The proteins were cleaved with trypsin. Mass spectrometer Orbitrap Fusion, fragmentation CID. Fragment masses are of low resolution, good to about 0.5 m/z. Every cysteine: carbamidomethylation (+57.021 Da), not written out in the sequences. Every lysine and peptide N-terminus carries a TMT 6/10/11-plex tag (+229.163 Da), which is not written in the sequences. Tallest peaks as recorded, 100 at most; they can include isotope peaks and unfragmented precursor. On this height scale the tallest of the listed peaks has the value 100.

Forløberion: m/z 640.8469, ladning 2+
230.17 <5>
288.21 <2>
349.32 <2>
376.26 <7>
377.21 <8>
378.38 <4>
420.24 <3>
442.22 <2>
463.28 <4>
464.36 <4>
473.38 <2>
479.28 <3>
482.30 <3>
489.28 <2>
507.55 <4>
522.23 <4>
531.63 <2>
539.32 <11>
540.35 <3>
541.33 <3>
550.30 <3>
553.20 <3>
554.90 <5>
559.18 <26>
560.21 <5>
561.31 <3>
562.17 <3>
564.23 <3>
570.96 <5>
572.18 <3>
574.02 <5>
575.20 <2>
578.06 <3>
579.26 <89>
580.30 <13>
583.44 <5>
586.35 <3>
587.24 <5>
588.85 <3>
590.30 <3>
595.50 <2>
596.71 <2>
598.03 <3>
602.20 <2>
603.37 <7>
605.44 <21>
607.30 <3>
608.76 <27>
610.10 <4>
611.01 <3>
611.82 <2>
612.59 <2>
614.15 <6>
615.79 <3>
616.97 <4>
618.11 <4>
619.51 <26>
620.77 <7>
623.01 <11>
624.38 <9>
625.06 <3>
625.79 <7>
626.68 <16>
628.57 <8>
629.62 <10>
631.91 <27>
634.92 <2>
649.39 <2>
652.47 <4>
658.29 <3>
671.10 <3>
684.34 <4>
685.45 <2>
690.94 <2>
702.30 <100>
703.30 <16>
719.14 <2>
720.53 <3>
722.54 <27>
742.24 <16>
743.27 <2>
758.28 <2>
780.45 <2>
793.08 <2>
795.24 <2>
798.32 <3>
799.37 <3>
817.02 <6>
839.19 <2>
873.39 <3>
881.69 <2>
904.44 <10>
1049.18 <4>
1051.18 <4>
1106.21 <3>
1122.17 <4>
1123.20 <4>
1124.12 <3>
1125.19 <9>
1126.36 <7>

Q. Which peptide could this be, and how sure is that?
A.
1. FSDYPPLGR 99%

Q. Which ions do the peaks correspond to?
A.
- b1, 377.21
- y4, 442.22
- y5-NH3, 522.23
- y5, 539.32
- y5 isotope, 540.35
- b3, 579.26
- b3 isotope, 580.30
- precursor-H2O++, 631.91
- y6, 702.30
- y6 isotope, 703.30
- b4, 742.24
- b4 isotope, 743.27
- y7-H2O, 799.37
- y8, 904.44